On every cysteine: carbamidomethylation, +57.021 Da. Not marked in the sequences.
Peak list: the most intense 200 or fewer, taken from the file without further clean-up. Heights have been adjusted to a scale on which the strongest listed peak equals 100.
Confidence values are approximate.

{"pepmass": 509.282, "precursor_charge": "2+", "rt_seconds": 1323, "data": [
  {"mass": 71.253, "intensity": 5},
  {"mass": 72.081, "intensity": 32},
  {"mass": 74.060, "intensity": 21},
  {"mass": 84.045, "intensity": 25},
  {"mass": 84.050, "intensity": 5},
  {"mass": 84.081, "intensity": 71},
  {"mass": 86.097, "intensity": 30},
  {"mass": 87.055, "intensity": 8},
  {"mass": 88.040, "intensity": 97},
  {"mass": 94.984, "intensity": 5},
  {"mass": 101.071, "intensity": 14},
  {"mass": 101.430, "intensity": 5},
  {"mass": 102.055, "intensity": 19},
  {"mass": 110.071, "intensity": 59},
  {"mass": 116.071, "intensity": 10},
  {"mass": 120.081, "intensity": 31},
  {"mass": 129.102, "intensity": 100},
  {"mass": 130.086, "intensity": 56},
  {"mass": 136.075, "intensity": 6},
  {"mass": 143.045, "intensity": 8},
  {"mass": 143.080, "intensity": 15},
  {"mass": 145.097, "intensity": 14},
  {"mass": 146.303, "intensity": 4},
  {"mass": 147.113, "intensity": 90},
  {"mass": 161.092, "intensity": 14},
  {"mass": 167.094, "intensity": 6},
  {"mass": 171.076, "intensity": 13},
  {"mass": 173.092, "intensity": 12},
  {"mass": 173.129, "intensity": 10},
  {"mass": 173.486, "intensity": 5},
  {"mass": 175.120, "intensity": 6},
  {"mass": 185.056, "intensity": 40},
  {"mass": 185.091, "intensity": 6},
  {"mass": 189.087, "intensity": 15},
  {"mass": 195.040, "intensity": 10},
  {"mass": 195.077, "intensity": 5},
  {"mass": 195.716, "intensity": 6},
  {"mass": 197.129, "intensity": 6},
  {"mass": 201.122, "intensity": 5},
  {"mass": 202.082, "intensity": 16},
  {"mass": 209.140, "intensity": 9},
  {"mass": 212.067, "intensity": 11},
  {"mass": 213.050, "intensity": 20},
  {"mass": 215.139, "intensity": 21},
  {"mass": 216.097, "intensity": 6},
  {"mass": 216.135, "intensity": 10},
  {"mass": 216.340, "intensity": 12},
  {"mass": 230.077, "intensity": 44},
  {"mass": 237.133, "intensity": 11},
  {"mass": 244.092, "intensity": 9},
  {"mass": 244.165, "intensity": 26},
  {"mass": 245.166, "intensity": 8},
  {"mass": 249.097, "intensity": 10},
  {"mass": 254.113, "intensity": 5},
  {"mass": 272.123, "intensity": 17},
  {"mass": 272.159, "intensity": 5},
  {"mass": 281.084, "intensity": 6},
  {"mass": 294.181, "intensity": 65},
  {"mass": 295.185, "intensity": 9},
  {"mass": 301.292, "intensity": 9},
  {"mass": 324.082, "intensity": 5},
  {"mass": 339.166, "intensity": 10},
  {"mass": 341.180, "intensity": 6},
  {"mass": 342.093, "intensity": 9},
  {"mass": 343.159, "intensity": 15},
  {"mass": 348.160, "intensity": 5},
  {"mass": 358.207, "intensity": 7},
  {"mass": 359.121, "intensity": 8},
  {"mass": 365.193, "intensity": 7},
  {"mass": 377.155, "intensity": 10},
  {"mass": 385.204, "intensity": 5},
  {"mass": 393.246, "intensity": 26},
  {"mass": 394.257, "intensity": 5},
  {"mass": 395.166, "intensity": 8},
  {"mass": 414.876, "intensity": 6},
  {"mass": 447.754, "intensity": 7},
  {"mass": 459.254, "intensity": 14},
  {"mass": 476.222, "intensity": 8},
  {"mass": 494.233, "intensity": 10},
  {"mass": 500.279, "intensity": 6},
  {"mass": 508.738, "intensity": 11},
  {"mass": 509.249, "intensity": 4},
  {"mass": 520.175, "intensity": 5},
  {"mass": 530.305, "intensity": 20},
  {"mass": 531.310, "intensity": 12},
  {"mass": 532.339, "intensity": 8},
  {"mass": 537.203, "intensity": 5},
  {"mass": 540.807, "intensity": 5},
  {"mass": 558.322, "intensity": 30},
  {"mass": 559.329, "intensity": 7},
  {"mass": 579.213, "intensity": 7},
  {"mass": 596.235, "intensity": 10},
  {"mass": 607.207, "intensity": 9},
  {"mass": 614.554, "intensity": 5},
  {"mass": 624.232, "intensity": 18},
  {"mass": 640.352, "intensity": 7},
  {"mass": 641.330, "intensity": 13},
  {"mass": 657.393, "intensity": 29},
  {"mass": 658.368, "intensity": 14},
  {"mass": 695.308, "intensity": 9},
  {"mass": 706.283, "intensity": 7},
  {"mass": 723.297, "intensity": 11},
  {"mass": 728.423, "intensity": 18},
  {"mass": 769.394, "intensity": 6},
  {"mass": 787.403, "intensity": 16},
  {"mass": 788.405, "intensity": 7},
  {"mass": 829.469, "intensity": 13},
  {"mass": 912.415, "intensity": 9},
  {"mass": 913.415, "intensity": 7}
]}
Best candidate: STTAVVTNPK
Confidence: firm, 99%
Modified residues: none; Formula: C43H76N12O16; Calculated monoisotopic mass: 1016.5502 Da; Intensity explained: 36%; Bond coverage: 8 of 9; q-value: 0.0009; Protein's organism: Homo sapiens; Cleavage: one end was not made by the enzyme; Stretches of unproven order: S1-T2
Annotation: 72.081 imm(V), 74.060 imm(T), 84.081 imm(K-NH3), 87.055 imm(N), 129.102 y1-H2O, 130.086 y1-NH3, 147.113 y1, 161.092 a2, 171.076 b2-H2O, 189.087 b2, 244.165 y2, 245.166 y2 isotope, 272.123 b3-H2O, 272.159 internal TAV, 341.180 y3-NH3, 343.159 b4-H2O, 358.207 y3, 459.254 y4, 500.279 precursor-H2O^2+, 558.322 y5, 559.329 y5 isotope, 657.393 y6, 728.423 y7, 829.469 y8

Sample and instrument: Species: Homo sapiens. Proteolysis: trypsin. Precursor fragmentation: HCD.